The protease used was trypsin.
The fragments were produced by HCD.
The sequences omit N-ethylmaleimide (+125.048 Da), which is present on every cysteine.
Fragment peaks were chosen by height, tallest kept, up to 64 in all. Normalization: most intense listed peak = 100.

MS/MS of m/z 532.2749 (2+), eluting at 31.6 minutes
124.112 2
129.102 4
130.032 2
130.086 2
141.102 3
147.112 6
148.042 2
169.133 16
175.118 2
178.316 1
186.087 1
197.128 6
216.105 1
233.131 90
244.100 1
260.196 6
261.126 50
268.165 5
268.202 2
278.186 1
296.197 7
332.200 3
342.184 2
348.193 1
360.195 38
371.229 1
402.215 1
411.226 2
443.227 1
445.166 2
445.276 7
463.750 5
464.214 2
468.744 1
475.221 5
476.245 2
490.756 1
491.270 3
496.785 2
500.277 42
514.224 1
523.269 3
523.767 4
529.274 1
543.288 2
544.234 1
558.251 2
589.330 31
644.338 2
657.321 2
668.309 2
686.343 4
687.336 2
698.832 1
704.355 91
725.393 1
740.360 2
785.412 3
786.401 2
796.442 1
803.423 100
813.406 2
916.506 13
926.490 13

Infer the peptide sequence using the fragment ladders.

The precursor, m/z 532.2749 with charge state 2+, has neutral mass 1062.535 Da.

y ions read from the C-terminal end; the starting point is water plus a proton (19.018):
y1 147.112: +128.094 = K
y2 260.196: +113.084 = L/I
y4 445.276: +185.080 = a gap that could be A + N, or G + Q
y6 589.330: +144.054 = a gap that could be G + S
y7 704.355: +115.025 = D
y8 803.423: +99.068 = V
y9 916.506: +113.083 = L/I
Intact peptide (MH+) less the final y ion: 147.04 = M(+15.99)

Series: b; read from: N-terminus; start: a proton (1.007):
b2 261.126: +260.119 = a gap that could be L/I + M(+15.99), or P + Y
b3 360.195: +99.069 = V
b4 475.221: +115.026 = D

Reading, N- to C-terminus: M[Oxidation]LVD<gap 144.054><gap 185.080>LK (unresolved stretches are given as masses). Read L as L or I.

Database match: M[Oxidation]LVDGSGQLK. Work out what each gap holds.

144.054: GS, 144.053 by calculation
185.080: GQ, 185.080 by calculation
Its calculated mass is 1062.538 Da, and the precursor gives 1062.535.

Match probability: 99%
Fragment ions: {"129.10": "y1-H2O", "130.09": "y1-NH3", "147.11": "y1", "186.09": "GQ internal", "197.13": "b2-CH4SO", "233.13": "a2", "260.20": "y2", "261.13": "b2", "296.20": "b3-CH4SO", "332.20": "a3", "342.18": "b3-H2O", "360.20": "b3", "371.23": "y3-NH3", "402.22": "y8 2+", "411.23": "b4-CH4SO", "445.28": "y4", "475.22": "b4", "500.28": "parent-CH4SO 2+", "523.27": "parent-H2O 2+", "523.77": "parent-NH3 2+", "589.33": "y6", "686.34": "y7-H2O", "687.34": "y7-NH3", "704.36": "y7", "740.36": "b8-CH4SO", "785.41": "y8-H2O", "786.40": "y8-NH3", "803.42": "y8", "916.51": "y9"}